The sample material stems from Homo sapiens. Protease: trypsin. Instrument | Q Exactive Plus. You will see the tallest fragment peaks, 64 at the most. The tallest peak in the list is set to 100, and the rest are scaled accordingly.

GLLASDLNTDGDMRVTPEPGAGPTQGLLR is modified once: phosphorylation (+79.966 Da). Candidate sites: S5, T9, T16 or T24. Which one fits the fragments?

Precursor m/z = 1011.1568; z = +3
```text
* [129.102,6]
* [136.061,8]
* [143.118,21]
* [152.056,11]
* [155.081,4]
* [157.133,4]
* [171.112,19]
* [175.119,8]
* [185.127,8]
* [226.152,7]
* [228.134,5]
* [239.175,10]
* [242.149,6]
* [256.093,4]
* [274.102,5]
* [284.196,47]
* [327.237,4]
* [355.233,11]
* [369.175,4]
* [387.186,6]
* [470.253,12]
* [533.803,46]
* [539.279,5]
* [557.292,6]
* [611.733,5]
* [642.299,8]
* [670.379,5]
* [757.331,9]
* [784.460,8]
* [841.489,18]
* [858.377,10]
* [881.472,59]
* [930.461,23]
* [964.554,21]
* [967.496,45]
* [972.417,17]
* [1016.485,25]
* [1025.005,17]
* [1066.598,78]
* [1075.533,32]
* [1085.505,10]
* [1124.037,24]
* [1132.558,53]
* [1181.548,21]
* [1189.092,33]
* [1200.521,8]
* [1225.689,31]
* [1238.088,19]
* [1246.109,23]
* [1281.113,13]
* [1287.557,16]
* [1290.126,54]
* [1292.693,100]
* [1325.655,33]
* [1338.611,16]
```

T16 accounts for y17^2 at 930.461 and y19^2 at 1016.485, which T9 cannot do. With the modification on T16 there is a fit to y11^2 at 533.803, y11 at 1066.598 and y13 at 1292.693; with it on T24 there is not. For y17^2 at 930.461, y19^2 at 1016.485 and y22^2 at 1181.548, T16 gives a match and placement on S5 gives none. The site is T16: GLLASDLNTDGDMRVT[+79.9663]PEPGAGPTQGLLR.

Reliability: 99%
Fragment annotation: y13 at 1292.693, y11 at 1066.598, y17-H3PO4^2 at 881.472, y25-H3PO4^2 at 1290.126, y22-H3PO4^2 at 1132.558, b3 at 284.196, y11^2 at 533.803, y19-H3PO4^2 at 967.496, y26-H3PO4^2 at 1325.655, y23-H3PO4^2 at 1189.092, y19^2 at 1016.485, b23-H3PO4^2 at 1124.037, y17^2 at 930.461, y22^2 at 1181.548, a2 at 143.118, b2 at 171.112, y23^2 at 1238.088, y8 at 841.489, y20-H3PO4^2 at 1025.005, b4 at 355.233, y1 at 175.119, y7 at 784.460, int(LA) at 185.127, b6 at 557.292, int(LASD) at 387.186, b6-H2O at 539.279, b7 at 670.379, int(LN) at 228.134, int(ASD) at 274.102, int(PG) at 155.081, int(ASD-H2O) at 256.093, a4 at 327.237, int(LA-CO) at 157.133